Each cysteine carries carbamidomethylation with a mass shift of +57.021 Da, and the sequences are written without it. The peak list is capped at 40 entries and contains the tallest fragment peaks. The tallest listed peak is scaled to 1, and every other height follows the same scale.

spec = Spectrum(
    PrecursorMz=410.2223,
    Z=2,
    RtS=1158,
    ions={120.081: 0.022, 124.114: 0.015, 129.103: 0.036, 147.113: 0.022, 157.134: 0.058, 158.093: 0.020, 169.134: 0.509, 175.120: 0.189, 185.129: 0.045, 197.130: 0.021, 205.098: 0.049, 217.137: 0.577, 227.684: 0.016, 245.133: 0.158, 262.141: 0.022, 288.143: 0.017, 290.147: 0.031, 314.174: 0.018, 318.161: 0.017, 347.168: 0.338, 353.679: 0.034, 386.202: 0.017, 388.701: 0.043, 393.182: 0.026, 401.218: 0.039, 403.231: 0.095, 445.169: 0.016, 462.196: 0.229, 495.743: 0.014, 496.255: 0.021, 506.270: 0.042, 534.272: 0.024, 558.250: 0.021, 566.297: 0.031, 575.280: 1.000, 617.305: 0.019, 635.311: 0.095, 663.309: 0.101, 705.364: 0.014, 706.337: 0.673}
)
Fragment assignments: 147.11 = y1+, 262.14 = y2+, 393.18 = y3+, 506.27 = y4+, 635.31 = y5+, 318.16 = y5++, 706.34 = y6+, 353.68 = y6++, 185.13 = b2+, 314.17 = b3+, 129.10 = y1-H2O+, 617.31 = y5-H2O+, 157.13 = a2+, 401.22 = prec-H2O++
Call: IAELMDK
Match confidence: 0.90
Close rivals: none in contention
Mods: none | Calculated monoisotopic mass: 818.4208 Da | Error: +11.3 ppm | Intensity explained: 24% | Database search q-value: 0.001 | Protein match: Dihydropyrimidine dehydrogenase [NADP(+)] (DPYD, Q12882) | Neutral mass: 818.430 Da | Order not shown by the fragments: none

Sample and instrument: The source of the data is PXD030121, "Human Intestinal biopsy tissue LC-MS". The material is from Homo sapiens. Sample conditions: material: colon biopsy tissue; clinical group: severe ulcerative colitis; treatment: none (no infliximab history). Cleavage enzyme: trypsin. For these measurements the instrument was Orbitrap Exploris 480 and fragmentation was done by HCD.